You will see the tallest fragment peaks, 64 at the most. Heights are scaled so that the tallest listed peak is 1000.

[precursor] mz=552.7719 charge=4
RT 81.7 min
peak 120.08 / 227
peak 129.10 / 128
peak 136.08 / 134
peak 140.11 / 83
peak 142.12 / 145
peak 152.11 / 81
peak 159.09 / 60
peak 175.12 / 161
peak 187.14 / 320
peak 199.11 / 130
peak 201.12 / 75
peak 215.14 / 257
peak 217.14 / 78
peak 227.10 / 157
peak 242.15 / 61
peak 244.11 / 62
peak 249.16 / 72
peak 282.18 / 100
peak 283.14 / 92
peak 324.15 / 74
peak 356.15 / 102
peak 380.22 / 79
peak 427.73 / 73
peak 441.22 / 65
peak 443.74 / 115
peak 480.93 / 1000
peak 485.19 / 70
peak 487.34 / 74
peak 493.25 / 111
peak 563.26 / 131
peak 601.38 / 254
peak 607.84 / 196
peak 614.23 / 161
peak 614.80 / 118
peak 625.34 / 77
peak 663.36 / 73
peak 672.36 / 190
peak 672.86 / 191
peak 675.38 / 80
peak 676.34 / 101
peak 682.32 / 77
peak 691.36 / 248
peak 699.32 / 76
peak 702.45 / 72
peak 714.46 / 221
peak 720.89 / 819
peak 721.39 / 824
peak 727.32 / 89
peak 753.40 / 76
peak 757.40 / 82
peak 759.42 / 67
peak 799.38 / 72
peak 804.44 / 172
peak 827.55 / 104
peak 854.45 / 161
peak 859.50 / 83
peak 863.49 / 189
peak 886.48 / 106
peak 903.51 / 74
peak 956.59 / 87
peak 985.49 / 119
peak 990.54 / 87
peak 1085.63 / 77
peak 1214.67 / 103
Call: FYKENLGQGWMTQK[+56.0262]HER, 0.75; alternatively other, 0.25
Explained peaks: F immonium = 120.08; Y immonium = 136.08; W immonium = 159.09; y1 = 175.12; a2 = 283.14; y6 2+ = 427.73; y3 = 441.22; y7 2+ = 493.25; y9 2+ = 614.80; y4 = 625.34; b5 = 682.32; y5 = 753.40; y6 = 854.45; y7 = 985.49

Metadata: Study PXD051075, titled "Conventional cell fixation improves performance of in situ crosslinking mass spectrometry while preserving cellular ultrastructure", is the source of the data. Species in the dataset: Escherichia coli and Homo sapiens. Recorded for this sample: strain: A549; material: cells; treatment: no fixation; dose: 1 mM labeling reagent; time: 30 min labeling; medium: Ham's F-12K with 10% FBS. The sample was digested using trypsin. Measured on Orbitrap Eclipse (HCD).